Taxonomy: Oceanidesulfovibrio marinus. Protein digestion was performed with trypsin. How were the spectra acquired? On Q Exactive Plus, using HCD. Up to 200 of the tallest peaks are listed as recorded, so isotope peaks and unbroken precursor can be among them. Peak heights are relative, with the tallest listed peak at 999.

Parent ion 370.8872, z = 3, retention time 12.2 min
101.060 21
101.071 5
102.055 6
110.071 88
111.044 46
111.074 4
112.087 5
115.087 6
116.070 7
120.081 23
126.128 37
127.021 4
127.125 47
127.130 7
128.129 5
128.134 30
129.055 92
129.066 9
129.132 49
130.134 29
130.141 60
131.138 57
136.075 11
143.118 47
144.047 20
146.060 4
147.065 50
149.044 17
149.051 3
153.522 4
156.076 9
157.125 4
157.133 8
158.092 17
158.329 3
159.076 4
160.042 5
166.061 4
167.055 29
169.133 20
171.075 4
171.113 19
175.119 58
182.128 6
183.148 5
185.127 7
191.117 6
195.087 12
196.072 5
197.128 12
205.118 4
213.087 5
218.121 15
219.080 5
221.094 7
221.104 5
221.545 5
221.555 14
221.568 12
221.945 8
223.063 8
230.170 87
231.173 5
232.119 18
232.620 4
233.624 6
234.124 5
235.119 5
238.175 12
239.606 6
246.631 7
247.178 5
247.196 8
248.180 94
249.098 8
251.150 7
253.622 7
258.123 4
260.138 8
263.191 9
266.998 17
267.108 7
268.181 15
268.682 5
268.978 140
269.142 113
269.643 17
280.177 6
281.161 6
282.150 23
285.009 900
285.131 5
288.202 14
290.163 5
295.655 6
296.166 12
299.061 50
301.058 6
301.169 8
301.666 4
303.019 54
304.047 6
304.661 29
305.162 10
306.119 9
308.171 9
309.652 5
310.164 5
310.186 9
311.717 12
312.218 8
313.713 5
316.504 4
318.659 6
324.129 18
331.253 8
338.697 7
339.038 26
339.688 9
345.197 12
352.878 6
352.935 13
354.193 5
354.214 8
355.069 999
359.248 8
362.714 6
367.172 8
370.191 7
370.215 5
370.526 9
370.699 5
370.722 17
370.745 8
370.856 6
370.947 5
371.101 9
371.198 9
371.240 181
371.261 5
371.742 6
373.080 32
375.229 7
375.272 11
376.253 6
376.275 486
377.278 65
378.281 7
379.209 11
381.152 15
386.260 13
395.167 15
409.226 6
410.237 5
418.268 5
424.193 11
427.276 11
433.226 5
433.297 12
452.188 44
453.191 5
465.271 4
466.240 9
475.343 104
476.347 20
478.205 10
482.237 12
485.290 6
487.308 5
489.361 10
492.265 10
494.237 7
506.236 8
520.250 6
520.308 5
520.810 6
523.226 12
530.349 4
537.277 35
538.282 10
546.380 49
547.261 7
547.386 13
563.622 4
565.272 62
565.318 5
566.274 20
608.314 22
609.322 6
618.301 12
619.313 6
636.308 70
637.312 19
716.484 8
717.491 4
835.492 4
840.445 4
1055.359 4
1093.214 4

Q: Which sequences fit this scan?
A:
* AGEHGIAVK[TMT6plex] (prob. 99%)

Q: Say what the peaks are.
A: 376.275 y1 | 475.343 y2 | 238.175 y2 2+ | 546.380 y3 | 716.484 y5 | 427.276 y6 2+ | 520.308 y8 2+ | 395.167 b4 | 452.188 b5 | 565.272 b6 | 636.308 b7 | 318.659 b7 2+ | 359.248 y1-NH3 | 547.261 b6-H2O | 618.301 b7-H2O | 309.652 b7-H2O 2+ | 101.071 a2 | 367.172 a4 | 424.193 a5 | 537.277 a6 | 608.314 a7 | 306.119 internal GEH-H2O | 308.171 internal HGI | 324.129 internal GEH | 379.209 internal HGIA | 381.152 internal GEHG | 102.055 immonium E | 110.071 immonium H | 230.170 tag ion | 126.128 tag reporter | 127.125 tag reporter | 127.130 tag reporter | 128.129 tag reporter | 128.134 tag reporter | 129.132 tag reporter | 130.134 tag reporter | 130.141 tag reporter | 131.138 tag reporter | 111.074 immonium H 13C | 231.173 tag ion 13C | 377.278 y1 13C | 378.281 y1 13C2 | 453.191 b5 13C | 476.347 y2 13C | 520.810 y8 2+ 13C | 538.282 a6 13C | 547.386 y3 13C | 566.274 b6 13C | 609.322 a7 13C | 637.312 b7 13C | 717.491 y5 13C